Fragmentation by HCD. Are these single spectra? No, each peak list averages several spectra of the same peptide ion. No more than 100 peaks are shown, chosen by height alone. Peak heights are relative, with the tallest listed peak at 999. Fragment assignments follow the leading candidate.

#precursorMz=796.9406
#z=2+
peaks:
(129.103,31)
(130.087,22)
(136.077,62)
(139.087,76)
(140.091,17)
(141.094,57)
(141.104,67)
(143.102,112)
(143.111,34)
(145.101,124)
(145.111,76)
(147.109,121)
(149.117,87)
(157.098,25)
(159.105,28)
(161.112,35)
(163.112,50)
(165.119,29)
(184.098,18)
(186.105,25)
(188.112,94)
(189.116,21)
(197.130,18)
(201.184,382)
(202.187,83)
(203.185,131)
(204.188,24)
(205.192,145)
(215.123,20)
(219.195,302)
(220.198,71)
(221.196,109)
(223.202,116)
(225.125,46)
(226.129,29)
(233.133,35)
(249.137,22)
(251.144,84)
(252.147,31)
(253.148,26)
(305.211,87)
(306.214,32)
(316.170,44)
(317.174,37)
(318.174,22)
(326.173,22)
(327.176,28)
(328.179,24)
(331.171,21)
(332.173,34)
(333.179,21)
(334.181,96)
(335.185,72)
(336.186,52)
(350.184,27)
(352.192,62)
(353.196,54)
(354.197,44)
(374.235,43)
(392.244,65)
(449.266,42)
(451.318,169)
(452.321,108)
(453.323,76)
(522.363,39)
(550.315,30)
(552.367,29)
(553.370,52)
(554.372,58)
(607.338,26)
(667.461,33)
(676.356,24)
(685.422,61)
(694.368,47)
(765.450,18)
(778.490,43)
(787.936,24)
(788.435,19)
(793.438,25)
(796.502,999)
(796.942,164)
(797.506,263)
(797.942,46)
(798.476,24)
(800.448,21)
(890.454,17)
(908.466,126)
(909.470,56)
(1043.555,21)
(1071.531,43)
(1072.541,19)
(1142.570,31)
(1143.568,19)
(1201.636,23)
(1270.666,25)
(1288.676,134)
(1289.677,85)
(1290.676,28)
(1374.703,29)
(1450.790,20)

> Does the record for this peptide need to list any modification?
Yes, this peptide has an iTRAQ 8-plex tag on the N-terminus and an iTRAQ 8-plex tag on K10.

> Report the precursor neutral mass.
Result 1591.867 Da; calc: (m/z − 1.00728) × 2.

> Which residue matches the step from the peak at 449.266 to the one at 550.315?
The match is threonine (T): gap 101.049, residue mass 101.048.

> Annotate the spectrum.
[(451.318, "y1 +K[+304.2054]"), (522.363, "y2 +A"), (685.422, "y3 +Y"), (800.448, "y4 +D"), (1201.636, "y9"), (392.244, "b1 +[+304.2054]-S"), (449.266, "b2 +G"), (550.315, "b3 +T"), (607.338, "b4 +G"), (694.368, "b5 +S"), (793.438, "b6 +V"), (908.466, "b7 +D"), (1071.531, "b8 +Y"), (1142.570, "b9 +A"), (676.356, "b5-18"), (890.454, "b7-18"), (765.450, "a6"), (787.936, "prec-18^2+"), (796.942, "prec^2+"), (136.077, "imm(Y)"), (305.211, "cleaved tag"), (306.214, "cleaved tag isotope"), (452.321, "y1 isotope"), (788.435, "prec-18^2+ isotope"), (909.470, "b7 isotope"), (1072.541, "b8 isotope"), (1143.568, "b9 isotope")]

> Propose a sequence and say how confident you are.
[+304.2054]-SGTGSVDYAK[+304.2054], 0.99

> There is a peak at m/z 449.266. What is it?
The ion at m/z 449.266 is b2, corresponding to the first 2 residues (SG), charge 1+.

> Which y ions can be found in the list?
y1, y2, y3, y4 and y9.